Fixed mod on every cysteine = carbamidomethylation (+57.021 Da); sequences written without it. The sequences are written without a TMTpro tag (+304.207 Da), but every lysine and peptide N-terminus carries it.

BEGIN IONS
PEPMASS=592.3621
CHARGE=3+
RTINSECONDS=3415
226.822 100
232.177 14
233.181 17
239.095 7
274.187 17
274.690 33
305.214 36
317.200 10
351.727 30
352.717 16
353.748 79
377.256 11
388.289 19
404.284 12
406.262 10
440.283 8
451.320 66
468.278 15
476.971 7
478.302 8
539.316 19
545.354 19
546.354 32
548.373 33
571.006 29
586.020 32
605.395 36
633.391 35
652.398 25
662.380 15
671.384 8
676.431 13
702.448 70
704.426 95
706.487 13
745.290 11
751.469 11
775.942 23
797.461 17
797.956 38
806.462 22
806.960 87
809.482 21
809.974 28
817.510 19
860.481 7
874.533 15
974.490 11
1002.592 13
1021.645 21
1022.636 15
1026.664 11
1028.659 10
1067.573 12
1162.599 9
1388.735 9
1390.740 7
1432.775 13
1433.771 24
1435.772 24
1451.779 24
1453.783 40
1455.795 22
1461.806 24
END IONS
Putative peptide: TINAIGQAPGPK, probability 99%
Formula: C67[13C]14H137N17[15N]4O22
Calculated mass: 1774.0598 Da
Error: +2.6 ppm
Share of listed intensity explained: 32%
Backbone bonds with an ion: 10 of 11
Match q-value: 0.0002
Peaks accounted for: 274.69 = y2++, 305.21 = tag ion, 351.73 = y4++, 406.26 = b1, 451.32 = y1, 548.37 = y2, 605.40 = y3, 633.39 = b3, 676.43 = a4, 702.45 = y4, 704.43 = b4, 817.51 = b5, 874.53 = b6, 1002.59 = b7

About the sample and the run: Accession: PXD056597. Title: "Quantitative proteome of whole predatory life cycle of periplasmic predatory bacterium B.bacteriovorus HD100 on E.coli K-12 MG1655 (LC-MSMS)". Species of origin: Bdellovibrio bacteriovorus HD100. Experimental condition: strain: HD100 and K-12 MG1655; material: cell pellet; genotype: wild type; medium: Ca/HEPES buffer. The protease used was trypsin. Run on Orbitrap Fusion Lumos.